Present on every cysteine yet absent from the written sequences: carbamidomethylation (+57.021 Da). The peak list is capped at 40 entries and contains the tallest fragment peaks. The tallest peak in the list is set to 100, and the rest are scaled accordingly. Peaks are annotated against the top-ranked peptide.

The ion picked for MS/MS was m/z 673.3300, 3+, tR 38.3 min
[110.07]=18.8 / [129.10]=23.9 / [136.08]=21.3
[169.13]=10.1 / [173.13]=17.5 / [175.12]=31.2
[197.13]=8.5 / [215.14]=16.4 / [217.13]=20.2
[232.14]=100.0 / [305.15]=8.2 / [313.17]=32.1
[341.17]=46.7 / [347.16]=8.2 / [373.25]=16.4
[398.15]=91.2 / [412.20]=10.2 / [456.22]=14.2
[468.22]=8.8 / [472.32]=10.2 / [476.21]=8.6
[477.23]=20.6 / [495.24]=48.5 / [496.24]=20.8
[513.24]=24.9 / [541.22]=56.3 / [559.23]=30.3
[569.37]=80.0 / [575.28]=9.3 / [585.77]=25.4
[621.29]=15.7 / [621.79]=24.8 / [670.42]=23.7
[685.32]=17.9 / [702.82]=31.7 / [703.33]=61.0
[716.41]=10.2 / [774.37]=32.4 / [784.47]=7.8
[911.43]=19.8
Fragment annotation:
175.12  y1
232.14  y2
347.16  y3
476.21  y4
575.28  y5
703.33  y6
774.37  y7
911.43  y8
456.22  y8(2+)
585.77  y11(2+)
621.29  y12(2+)
702.82  y13(2+)
685.32  y6-H2O
495.24  b10-NH3(2+)
110.07  imm(H)
136.08  imm(Y)
Interpretation: REGATVYATGTHAQVEDGR
Certainty: 0.90
PTMs: none | Formula: C83H132N28O31 | Monoisotopic mass: 2016.9613 Da | From protein: Pyrroline-5-carboxylate reductase 1, mitochondrial (PYCR1, P32322) | Residues: 129-147 | Organism: Homo sapiens | Neutral mass: 2016.968 Da

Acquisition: The sample is from Homo sapiens. MS/MS fragmentation: HCD.